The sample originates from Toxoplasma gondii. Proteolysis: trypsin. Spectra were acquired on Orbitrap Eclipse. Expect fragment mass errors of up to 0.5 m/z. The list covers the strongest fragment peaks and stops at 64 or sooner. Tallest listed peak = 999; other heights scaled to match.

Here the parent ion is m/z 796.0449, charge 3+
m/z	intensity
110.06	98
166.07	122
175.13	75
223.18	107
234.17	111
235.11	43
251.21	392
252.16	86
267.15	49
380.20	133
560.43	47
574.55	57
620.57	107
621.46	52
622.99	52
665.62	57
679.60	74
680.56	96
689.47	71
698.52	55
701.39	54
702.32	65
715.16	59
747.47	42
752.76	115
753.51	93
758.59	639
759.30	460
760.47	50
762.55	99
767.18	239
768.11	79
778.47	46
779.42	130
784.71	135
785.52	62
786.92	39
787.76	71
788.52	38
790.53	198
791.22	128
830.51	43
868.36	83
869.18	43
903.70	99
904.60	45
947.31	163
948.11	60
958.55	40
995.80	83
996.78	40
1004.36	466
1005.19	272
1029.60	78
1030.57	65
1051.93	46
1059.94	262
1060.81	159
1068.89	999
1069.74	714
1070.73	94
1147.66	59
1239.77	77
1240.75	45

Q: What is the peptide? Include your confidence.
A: LHENSASDRHPLAQEYFSER (0.99)

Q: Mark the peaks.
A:
y1: 175.13
y5: 701.39
y6: 830.51
y7: 958.55
y8: 1029.60
y10: 1239.77
y10++: 620.57
y12++: 767.18
y14++: 868.36
y15++: 903.70
y16++: 947.31
y17++: 1004.36
y18++: 1068.89
y19+++: 758.59
b2: 251.21
b3: 380.20
b10: 1147.66
b10++: 574.55
b11++: 622.99
b13++: 715.16
a2: 223.18
y18-NH3++ or y18-H2O++: 1059.94
immonium H: 110.06
y8 M+1: 1030.57
y10 M+1: 1240.75